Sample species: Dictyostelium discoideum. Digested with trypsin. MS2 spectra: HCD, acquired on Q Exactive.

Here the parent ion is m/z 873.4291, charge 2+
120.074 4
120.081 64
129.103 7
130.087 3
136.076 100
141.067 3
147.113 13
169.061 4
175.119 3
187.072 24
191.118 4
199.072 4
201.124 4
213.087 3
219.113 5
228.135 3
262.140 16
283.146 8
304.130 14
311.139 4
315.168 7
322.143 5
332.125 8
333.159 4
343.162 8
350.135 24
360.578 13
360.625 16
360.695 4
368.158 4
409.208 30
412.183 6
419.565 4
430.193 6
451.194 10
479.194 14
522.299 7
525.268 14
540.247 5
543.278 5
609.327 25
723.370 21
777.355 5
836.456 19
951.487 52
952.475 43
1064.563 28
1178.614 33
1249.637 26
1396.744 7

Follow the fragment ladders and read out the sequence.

The 2+ precursor ion, m/z 873.4291, has neutral mass 1744.844 Da.

The y series is read from the C-terminus and starts from water plus a proton (19.018):
y1 147.113: +128.095 = K
y2 262.140: +115.027 = D
y3 409.208: +147.068 = F
y4 522.299: +113.091 = L/I
y5 609.327: +87.028 = S
y6 723.370: +114.043 = N
y7 836.456: +113.086 = L/I
y8 951.487: +115.031 = D
y9 1064.563: +113.076 = L/I
y10 1178.614: +114.051 = N
y11 1249.637: +71.023 = A
Subtracting the last y ion from MH+: 496.21 = a stretch that the mass alone does not identify

b ions read from the N-terminal end; the starting point is a proton (1.007):
b? 187.072: +186.065 = a gap (could be W, or A + D, or E + G, in either order)
b? 350.135: +163.063 = Y

b 350.135 plus y 1249.637 differs from the neutral mass plus two protons by 147.09 = F

Sequence with mass gaps: <gap 186.065>YFANLDLNSLFDK. I and L are not distinguished.

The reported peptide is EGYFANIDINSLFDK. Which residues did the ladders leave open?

EG weighs 186.064, for the gap of 186.065.
The peptide's calculated mass is 1744.831 Da.

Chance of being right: 0.99
Assignments:
120.081 Imm-F
129.103 y1-H2O
130.087 y1-NH3
136.076 Imm-Y
147.113 y1
169.061 b2-H2O
187.072 b2
191.118 internal-FA-CO
201.124 internal-SL
219.113 internal-FA
228.135 internal-NI
262.140 y2
283.146 internal-YF-CO
311.139 internal-YF
315.168 internal-INS
322.143 a3
332.125 b3-H2O
333.159 internal-FAN
343.162 internal-NID
350.135 b3
409.208 y3
430.193 internal-DINS
479.194 b4-H2O
522.299 y4
609.327 y5
723.370 y6
777.355 b7-H2O
836.456 y7
951.487 y8
1064.563 y9
1178.614 y10
1249.637 y11